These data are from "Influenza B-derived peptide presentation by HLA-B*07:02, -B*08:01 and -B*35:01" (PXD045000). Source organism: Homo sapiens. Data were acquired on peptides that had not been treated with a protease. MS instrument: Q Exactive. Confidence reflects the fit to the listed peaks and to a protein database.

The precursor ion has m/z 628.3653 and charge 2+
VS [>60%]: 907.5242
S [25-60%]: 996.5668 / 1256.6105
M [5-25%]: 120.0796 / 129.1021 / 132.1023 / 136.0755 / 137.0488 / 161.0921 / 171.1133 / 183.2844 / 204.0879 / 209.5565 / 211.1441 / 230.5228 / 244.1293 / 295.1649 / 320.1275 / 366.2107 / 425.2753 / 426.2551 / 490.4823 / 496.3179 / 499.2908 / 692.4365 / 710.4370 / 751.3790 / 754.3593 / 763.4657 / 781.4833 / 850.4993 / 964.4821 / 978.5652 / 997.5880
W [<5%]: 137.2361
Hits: {"TPIIATLASGAVAA": "90%"}
Theoretical neutral mass: 1254.7184 Da
Share of listed intensity explained: 55%
Cleavages seen: 6 of 13
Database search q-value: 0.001
Protein: High affinity cationic amino acid transporter 1 (SLC7A1, P30825)
Protein positions: 384-397
Measured neutral mass: 1254.716 Da
Peak annotations: 907.5242 [b10-H2O], 996.5668 [b11], 161.0921 [y2], 850.4993 [b9-H2O], 692.4365 [b7-H2O], 710.4370 [b7], 171.1133 [a2], 978.5652 [b11-H2O], 781.4833 [b8], 763.4657 [b8-H2O], 496.3179 [b5], 425.2753 [b4], 211.1441 [internal PI]